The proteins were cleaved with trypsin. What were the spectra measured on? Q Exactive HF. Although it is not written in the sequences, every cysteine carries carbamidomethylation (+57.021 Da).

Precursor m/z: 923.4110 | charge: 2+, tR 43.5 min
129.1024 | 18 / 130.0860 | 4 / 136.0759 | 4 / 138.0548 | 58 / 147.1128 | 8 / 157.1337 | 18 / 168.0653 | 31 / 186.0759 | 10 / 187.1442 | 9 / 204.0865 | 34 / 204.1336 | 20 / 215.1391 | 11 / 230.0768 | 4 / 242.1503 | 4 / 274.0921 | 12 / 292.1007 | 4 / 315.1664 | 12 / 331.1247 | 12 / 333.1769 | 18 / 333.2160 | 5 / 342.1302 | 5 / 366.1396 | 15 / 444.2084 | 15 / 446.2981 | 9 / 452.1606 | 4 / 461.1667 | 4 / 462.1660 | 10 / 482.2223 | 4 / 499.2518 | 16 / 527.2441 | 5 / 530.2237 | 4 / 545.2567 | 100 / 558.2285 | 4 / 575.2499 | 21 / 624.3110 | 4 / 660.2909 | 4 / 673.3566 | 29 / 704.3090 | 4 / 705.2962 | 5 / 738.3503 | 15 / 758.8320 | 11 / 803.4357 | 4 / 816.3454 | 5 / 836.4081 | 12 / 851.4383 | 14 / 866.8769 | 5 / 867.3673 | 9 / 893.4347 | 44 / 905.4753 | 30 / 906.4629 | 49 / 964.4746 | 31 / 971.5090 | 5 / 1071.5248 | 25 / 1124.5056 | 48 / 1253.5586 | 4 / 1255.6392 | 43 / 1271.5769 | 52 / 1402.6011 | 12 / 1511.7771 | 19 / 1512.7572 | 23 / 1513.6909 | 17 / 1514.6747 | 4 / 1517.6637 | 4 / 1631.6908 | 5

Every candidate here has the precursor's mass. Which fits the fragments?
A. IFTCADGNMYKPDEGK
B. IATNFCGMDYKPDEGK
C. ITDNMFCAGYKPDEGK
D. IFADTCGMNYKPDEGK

Answer C: ITDNMFCAGYKPDEGK. b and y ions matched: 8 for A, 7 for B, 18 for C and 7 for D.

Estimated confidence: 0.99
Fragment ions:
- 545.2567: y5+
- 1271.5769: y11+
- 1124.5056: y10+
- 893.4347: y8+
- 964.4746: y9+
- 673.3566: y6+
- 575.2499: b5+
- 204.1336: y2+
- 129.1024: y1-H2O+
- 333.1769: y3+
- 444.2084: b4+
- 1402.6011: y12+
- 331.1247: internal TDN
- 836.4081: y7+
- 315.1664: y3-H2O+
- 758.8320: y13++
- 215.1391: b2+
- 462.1660: internal TDNM
- 187.1442: a2+
- 147.1128: y1+
- 866.8769: y15++
- 1631.6908: y14+
- 527.2441: y5-H2O+
- 705.2962: b6-NH3+
- 816.3454: y14++
- 342.1302: internal PDE
- 1253.5586: y11-H2O+
- 230.0768: internal DN
- 136.0759: imm(Y)
- 558.2285: b5-NH3+
- 704.3090: b6-H2O+
- 130.0860: y1-NH3+
- 452.1606: internal CAGY